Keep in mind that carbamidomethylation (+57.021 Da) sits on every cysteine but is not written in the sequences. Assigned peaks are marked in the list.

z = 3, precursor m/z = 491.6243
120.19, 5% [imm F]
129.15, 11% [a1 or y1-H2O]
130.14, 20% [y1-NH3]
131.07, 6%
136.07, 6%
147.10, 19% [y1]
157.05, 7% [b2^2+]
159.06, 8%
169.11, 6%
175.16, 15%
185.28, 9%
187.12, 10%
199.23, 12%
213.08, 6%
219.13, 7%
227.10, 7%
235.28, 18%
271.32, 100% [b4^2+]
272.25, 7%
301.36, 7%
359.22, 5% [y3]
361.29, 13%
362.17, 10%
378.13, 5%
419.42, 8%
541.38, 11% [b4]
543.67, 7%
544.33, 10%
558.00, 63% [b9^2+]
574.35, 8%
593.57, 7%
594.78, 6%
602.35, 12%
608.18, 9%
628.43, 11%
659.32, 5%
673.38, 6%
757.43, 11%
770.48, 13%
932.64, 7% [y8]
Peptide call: RRLDPVTFEVLK
Confidence in the match: confident, 99%
Also possible: none in contention
Modified residues: none | Chemical formula: C67H113N19O18 | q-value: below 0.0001 | Protein: N-methylhydantoinase (MSMEI_3878, I7GB01) | Location: 9-20 | Protein's organism: Mycolicibacterium smegmatis | Measured neutral mass: 1471.851 Da

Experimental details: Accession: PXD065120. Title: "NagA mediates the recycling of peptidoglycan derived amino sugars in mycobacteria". Species sampled: Mycolicibacterium smegmatis. Sample details: material: whole cells; medium: Middlebrook 7H9; time: mid-exponential phase (OD600 0.8); genotype: wild type. Protein cleavage by trypsin. Instrument of acquisition: Orbitrap Fusion. Fragment masses are of low resolution, good to about 0.5 m/z.